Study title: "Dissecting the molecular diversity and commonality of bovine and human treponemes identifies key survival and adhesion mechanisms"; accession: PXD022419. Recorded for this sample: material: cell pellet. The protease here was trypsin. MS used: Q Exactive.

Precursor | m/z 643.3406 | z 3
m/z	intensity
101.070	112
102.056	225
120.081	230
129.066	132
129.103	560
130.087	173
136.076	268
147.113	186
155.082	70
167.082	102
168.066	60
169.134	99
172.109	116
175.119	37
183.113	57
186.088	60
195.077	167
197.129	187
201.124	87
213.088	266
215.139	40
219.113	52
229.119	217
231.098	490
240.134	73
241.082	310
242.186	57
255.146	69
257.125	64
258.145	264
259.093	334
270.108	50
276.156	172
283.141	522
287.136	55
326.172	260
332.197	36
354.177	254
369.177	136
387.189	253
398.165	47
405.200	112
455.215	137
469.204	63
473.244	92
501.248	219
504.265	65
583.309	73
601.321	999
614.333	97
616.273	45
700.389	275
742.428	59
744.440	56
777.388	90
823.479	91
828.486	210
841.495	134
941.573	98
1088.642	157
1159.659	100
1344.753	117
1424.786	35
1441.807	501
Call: EEIDPGQAFIKVPVEEK (99%)
Modifications: none; Elemental formula: C87H138N20O29; Precursor mass error: +3.2 ppm; Explained intensity: 81%; Bonds covered: 12 of 16; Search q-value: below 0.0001; Protein match: CoA-transferase subunit beta (gctB, A0A0B7GUQ3); Location: 250-266
Peak labels:
147.113 → y1+
276.156 → y2+
405.200 → y3+
504.265 → y4+
601.321 → y5+
700.389 → y6+
828.486 → y7+
941.573 → y8+
1088.642 → y9+
1344.753 → y12+
1441.807 → y13+
259.093 → b2+
129.103 → y1-H2O+
130.087 → y1-NH3+
258.145 → y2-H2O+
387.189 → y3-H2O+
583.309 → y5-H2O+
1424.786 → y13-NH3+
241.082 → b2-H2O+
102.056 → a1+
231.098 → a2+
155.082 → PG internal
169.134 → VP-CO internal
186.088 → GQ internal
197.129 → VP internal
201.124 → ID-CO internal
213.088 → DP internal
219.113 → AF internal
229.119 → ID internal
242.186 → IK internal
257.125 → GQA internal
270.108 → DPG internal
283.141 → PGQ internal
326.172 → IDP internal
332.197 → AFI internal
354.177 → PGQA internal
398.165 → DPGQ internal
455.215 → EIDP internal
501.248 → PGQAF internal
614.333 → PGQAFI internal
101.070 → imm Q
120.081 → imm F